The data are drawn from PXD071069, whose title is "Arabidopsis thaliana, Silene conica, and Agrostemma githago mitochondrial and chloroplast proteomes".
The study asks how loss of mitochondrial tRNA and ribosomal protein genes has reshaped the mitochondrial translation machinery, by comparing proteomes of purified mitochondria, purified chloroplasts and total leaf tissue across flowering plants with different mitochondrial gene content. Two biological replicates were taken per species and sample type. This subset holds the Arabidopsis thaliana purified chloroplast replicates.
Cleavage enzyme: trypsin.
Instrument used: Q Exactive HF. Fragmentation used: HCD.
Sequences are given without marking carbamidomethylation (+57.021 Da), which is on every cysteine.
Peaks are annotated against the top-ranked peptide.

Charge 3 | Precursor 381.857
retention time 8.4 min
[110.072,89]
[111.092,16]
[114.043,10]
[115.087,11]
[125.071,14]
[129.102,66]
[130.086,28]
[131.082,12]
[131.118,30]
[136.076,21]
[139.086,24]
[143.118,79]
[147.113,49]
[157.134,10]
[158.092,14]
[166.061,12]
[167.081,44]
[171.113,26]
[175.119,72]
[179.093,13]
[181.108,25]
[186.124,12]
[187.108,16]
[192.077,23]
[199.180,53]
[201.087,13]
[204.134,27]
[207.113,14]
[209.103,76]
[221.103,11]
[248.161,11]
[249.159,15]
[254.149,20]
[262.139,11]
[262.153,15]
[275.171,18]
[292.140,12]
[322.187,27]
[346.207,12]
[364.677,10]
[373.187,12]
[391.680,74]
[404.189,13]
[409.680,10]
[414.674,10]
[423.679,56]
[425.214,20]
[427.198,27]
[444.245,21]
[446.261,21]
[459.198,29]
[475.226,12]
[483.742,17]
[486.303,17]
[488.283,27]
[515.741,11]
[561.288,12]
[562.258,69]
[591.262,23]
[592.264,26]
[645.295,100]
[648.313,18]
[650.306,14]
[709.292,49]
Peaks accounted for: 175.119 y1, 404.189 y3, 475.226 y4, 562.258 y5, 709.292 y6, 423.679 y7++, 459.198 y8++, 515.741 y9++, 158.092 y1-NH3, 645.295 y6-CH4SO, 391.680 y7-CH4SO++, 414.674 y7-H2O++, 427.198 y8-CH4SO++, 483.742 y9-CH4SO++, 199.180 a2, 322.187 internal-IAH, 110.072 imm H
Putative peptide: IIAHM[+15.9949]SANDR (confident, 99%)
Modifications: oxidation on M5
Chemical formula: C46H78N16O16S
Theoretical neutral mass: 1142.5502 Da
Bond coverage: 8 of 9
Precursor neutral mass: 1142.549 Da